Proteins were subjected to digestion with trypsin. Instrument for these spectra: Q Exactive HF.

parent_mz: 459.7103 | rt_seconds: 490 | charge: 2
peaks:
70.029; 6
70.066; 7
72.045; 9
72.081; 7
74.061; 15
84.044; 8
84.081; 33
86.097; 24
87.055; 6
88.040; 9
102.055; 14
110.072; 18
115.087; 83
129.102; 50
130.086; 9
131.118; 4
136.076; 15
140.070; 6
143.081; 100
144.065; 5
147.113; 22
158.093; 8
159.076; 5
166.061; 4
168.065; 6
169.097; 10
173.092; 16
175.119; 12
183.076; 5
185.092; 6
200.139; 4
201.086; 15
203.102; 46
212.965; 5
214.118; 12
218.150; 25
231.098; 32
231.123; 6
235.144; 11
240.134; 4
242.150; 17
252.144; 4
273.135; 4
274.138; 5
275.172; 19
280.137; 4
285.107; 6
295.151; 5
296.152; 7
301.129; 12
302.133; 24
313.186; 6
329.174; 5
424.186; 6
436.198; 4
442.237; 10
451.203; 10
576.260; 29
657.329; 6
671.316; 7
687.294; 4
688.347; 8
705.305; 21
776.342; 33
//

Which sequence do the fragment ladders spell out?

The precursor ion at m/z 459.7103 carries charge 2+, so its neutral mass is 917.406 Da.

Series: y; read from: C-terminus; start: water plus a proton (19.018):
y1 147.113: +128.095 = K
y2 218.150: +71.037 = A
y3 275.172: +57.022 = G
y? 576.260: +301.088 = a gap consistent with D + W
y? 705.305: +129.045 = E
y? 776.342: +71.037 = A
Last y -> MH+ (whole peptide): 142.07 = maybe A + A

b series, reading in from the N-terminus, initial value a proton (1.007):
b2 143.081: +142.074 = maybe A + A
b3 214.118: +71.037 = A

What the steps support is [142.074 Da]AE[301.088 Da]GAK; they leave the rest open.

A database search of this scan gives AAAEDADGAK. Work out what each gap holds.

142.074: AA, 142.074 by calculation
301.088: DAD, 301.091 by calculation
Peptide mass: 917.409 Da (calculated).

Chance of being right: 0.99
Peak labels:
147.113 y1
218.150 y2
275.172 y3
231.123 y5++
576.260 y6
705.305 y7
776.342 y8
143.081 b2
214.118 b3
129.102 y1-H2O
130.086 y1-NH3
200.139 y2-H2O
687.294 y7-H2O
115.087 a2
451.203 parent-NH3++
173.092 int(AE-CO)
183.076 int(AE-H2O)
201.086 int(AE)
84.044 Imm-E-H2O
84.081 Imm-K-NH3
88.040 Imm-D
102.055 Imm-E